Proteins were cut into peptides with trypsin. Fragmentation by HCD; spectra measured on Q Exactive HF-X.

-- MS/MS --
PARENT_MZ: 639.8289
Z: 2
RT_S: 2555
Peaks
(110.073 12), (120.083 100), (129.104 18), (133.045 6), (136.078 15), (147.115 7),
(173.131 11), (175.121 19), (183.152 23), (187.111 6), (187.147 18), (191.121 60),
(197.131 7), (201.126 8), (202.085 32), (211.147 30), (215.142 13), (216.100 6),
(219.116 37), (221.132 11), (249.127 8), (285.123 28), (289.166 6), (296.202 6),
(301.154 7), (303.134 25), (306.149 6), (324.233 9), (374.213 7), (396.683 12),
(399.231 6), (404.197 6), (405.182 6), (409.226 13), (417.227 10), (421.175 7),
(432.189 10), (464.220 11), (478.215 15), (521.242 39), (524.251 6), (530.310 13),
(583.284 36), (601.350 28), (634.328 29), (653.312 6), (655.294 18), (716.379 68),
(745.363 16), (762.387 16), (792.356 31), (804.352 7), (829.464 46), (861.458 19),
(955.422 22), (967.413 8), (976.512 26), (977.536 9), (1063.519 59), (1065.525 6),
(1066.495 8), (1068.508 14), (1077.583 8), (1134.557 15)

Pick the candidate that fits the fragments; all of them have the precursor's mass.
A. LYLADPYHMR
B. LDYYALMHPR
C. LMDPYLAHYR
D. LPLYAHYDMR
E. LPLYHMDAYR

The peptide is LPLYHMDAYR (E). b and y ions that find a matching peak: 2 for A, 3 for B, 2 for C, 9 for D and 12 for E.

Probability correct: 99%
Ion assignments:
110.073 imm(H)
136.078 imm(Y)
175.121 y1+
183.152 a2+
211.147 b2+
324.233 b3+
374.213 internal PLY
396.683 y6++
409.226 y3+
478.215 y7++
524.251 y4+
583.284 y9++
655.294 y5+
792.356 y6+
955.422 y7+
1068.508 y8+